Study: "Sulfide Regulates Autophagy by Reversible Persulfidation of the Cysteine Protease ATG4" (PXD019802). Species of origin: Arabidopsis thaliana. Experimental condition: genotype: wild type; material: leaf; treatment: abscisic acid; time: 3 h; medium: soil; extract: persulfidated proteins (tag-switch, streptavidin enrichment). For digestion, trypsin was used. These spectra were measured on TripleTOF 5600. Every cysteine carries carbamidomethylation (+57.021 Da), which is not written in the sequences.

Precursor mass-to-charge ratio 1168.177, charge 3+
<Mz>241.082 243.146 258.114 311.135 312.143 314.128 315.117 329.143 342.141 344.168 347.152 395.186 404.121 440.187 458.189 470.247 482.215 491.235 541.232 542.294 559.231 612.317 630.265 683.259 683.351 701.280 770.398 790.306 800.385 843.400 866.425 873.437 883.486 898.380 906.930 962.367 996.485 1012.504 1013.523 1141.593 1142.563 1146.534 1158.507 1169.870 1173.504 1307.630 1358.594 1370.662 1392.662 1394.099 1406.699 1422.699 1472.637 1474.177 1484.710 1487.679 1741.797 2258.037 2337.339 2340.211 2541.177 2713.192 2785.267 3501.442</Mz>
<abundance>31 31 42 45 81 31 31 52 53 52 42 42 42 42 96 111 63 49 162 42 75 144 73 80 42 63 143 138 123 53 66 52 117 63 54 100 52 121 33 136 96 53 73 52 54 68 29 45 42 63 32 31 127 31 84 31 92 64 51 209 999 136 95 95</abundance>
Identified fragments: y4+ at 470.247; y6+ +AA at 612.317; y7+ +A at 683.351; y8+ +S at 770.398; y9+ +L at 883.486; y10+ +E at 1012.504; y14+ at 1484.710; y16+ +AW at 1741.797; y17++ +A at 906.930; y21+ at 2258.037; y24+ +PVS at 2541.177; y26+ +GD at 2713.192; y28++ +CA at 1472.637; b3+ +EAQ at 329.143; b4+ +E at 458.189; b5+ +T at 559.231; b7+ +CA at 790.306; b9+ +GD at 962.367; b3-H2O+ at 311.135; b5-H2O+ at 541.232; int(CAGD) at 404.121
Top candidate: EAQETCAGDPVSGECVAAWDEVEELSAAASHAR, probability 90%
PTMs: only the fixed ones | Calculated monoisotopic mass: 3501.5049 Da | Share of listed intensity explained: 53% | Cleavages seen: 15 of 32 | Observed mass: 3501.509 Da